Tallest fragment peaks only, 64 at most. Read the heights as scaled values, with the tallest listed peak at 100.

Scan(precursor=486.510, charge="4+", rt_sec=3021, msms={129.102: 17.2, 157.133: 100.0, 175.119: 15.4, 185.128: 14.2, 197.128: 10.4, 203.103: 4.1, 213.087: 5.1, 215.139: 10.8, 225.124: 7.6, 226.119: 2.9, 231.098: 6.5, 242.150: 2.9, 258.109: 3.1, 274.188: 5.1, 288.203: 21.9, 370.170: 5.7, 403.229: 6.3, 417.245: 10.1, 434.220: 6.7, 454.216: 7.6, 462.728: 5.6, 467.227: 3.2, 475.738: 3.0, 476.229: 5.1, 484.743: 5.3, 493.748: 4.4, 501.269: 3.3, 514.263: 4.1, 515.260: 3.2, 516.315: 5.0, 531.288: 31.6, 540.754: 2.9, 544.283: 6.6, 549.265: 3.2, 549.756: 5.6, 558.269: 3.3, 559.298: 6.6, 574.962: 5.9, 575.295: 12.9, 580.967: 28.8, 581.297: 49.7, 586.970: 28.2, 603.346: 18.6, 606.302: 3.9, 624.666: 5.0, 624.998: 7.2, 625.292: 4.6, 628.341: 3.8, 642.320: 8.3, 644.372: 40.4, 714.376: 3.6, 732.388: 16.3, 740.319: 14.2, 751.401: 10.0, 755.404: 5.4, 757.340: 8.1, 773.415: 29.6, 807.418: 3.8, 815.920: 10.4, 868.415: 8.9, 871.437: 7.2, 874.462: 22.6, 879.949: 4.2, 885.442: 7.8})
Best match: AIQELRDDKTELNELR - confident, 99%
Modified residues: none
Theoretical neutral mass: 1942.0120 Da
Matched intensity: 56%
Bond coverage: 12 of 15
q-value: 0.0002
Measured neutral mass: 1942.011 Da
Residues the ladder does not order: L5-D7, D8-K9
Marked peaks: a2 at 157.133, y5 at 644.372, y4 at 531.288, y6 at 773.415, y14^3 at 586.970, y7 at 874.462, y2 at 288.203, y1 at 175.119, b2 at 185.128, y13^2 at 815.920, y3 at 417.245, y12^2 at 751.401, y15^3 isotope at 624.998, y14-17^2 at 871.437, y13^3 at 544.283, y9^2 at 559.298, int TE at 231.098, b8-17^2 at 462.728, y6-18 at 755.404, int TE-18 at 213.087, y15^3 at 624.666, y14^2 at 879.949, int TE-28 at 203.103, y4-17 at 514.263, y12^3 at 501.269, int RDDK at 515.260, int QE at 258.109, int IQ at 242.150

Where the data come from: Protein digestion was performed with trypsin. Acquisition: HCD on Orbitrap Exploris 480.